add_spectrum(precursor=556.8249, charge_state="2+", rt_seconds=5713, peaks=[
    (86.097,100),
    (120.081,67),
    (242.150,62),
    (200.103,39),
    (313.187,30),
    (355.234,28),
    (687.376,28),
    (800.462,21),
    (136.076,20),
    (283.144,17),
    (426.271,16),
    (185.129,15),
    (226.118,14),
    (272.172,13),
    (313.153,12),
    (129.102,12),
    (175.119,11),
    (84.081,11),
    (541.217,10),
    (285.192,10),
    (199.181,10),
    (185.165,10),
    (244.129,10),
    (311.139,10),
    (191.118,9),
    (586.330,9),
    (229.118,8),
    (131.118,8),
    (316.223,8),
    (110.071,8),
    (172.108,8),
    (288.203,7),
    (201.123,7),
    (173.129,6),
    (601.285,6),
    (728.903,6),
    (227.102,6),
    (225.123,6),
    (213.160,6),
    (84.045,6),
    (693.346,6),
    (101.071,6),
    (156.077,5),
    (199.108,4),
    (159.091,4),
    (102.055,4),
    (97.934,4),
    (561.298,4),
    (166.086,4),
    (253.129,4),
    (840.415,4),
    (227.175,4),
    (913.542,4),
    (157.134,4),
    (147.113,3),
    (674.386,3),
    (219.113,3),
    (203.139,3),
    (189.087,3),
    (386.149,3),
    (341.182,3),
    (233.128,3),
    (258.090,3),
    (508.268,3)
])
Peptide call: (+43.01)-GVIITSNIPR (probable)
Modified residues: carbamylation on the N-terminus; Elemental formula: C48H85N15O15; Calculated mass: 1111.6350 Da; Error: +0.3 ppm; Matched intensity: 37%; Bonds covered: 6 of 9; Organism: Nematostella vectensis; Neutral mass: 1111.635 Da; Residues the ladder does not order: G1-V2, S6-I8
Ion assignments: 175.119 y1+, 272.172 y2+, 586.330 y5+, 687.376 y6+, 800.462 y7+, 913.542 y8+, 200.103 b2+, 313.187 b3+, 426.271 b4+, 172.108 a2+, 285.192 a3+, 86.097 imm L/I

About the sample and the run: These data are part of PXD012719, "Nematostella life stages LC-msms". Species: Nematostella vectensis. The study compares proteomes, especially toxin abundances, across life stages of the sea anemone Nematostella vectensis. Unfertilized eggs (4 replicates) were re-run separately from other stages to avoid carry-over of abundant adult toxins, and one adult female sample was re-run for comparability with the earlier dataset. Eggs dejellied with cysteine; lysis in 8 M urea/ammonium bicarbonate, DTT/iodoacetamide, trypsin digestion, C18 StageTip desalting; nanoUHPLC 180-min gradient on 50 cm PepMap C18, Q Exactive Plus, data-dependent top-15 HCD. Proteolytic enzyme: trypsin. Fragmentation type: HCD.